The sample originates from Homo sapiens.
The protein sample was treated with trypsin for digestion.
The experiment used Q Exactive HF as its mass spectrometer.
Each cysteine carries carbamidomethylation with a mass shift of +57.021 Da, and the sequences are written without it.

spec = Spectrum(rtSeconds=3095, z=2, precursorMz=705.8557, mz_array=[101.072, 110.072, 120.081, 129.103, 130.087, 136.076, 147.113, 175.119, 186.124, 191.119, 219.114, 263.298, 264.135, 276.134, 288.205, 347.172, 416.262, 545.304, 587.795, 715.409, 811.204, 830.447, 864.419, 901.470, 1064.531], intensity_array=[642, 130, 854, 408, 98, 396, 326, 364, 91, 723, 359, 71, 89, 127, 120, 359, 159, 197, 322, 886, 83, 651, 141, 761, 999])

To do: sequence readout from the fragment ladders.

The neutral mass calculated from the precursor m/z 705.8557 and charge 2+ is 1409.697 Da.

y series read C-terminus first; origin at water plus a proton (19.018):
y1 175.119: +156.101 = R
y2 288.205: +113.086 = L/I
y3 416.262: +128.057 = Q
y4 545.304: +129.042 = E
y6 715.409: +170.105 = a mass that would fit A + V, or G + L/I
y7 830.447: +115.038 = D
y8 901.470: +71.023 = A
y9 1064.531: +163.061 = Y
Gap between the last y ion and the whole peptide (MH+): 346.17 = a gap, not read here

b ladder as read from the N-terminus, with a proton (1.007) as the base:
b2 219.114: +218.107 = a mass that would fit A + F
b3 347.172: +128.058 = Q

Result: <218.107>QYAD<170.105>EQLR, incomplete where a mass is shown. I and L are not distinguished.

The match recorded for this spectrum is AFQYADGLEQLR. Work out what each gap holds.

AF weighs 218.106, for the gap of 218.107.
GL weighs 170.106, for the gap of 170.105.
Calculated mass 1409.694 Da; observed 1409.697 Da.

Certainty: confident
What each peak is:
101.072 → immonium Q
120.081 → immonium F
136.076 → immonium Y
175.119 → y_1+
191.119 → a_2+
219.114 → b_2+
276.134 → int(FQ)
288.205 → y_2+
347.172 → b_3+
416.262 → y_3+
545.304 → y_4+
587.795 → y_10-H2O++
715.409 → y_6+
830.447 → y_7+
901.470 → y_8+
1064.531 → y_9+